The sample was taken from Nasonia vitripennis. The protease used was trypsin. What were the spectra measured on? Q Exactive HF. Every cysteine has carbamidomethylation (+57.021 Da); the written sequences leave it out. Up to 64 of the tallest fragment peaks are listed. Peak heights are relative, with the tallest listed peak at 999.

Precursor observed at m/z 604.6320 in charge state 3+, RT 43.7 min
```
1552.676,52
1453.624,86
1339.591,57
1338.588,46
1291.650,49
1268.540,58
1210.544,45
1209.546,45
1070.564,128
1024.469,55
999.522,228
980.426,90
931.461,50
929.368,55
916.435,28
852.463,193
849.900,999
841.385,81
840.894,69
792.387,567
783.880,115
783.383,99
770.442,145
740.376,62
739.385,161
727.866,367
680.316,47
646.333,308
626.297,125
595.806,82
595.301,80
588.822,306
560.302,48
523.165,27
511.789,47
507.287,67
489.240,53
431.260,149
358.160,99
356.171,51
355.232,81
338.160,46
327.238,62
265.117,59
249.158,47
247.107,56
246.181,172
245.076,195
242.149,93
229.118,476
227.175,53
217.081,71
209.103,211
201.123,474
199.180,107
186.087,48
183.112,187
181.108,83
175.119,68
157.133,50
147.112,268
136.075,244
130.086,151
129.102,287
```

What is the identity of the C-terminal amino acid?
Lysine, written K.

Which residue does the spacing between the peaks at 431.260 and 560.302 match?
Difference 129.042, in line with glutamate (E) (residue mass 129.043).

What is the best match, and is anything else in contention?
IDEYDYSRPIEGQVK
Certainty: almost certain, 99%
Not ruled out: -

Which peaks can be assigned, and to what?
y1-18 = 129.102, y1-17 = 130.086, immonium Y = 136.075, y1 = 147.112, internal GQ = 186.087, a2 = 201.123, internal DE-28 = 217.081, b2 = 229.118, internal DE = 245.076, y2 = 246.181, b3 = 358.160, y4 = 431.260, y9^2 = 507.287, internal DEYD = 523.165, y5 = 560.302, y10^2 = 588.822, y11^2 = 646.333, y12^2 = 727.866, y7 = 770.442, y13-18^2 = 783.383, y13-17^2 = 783.880, y13^2 = 792.387, y14-18^2 = 840.894, y14-17^2 = 841.385, y14^2 = 849.900, y11 = 1291.650

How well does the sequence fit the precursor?
The deviation from the calculated m/z of 604.6319 is +0.2 ppm.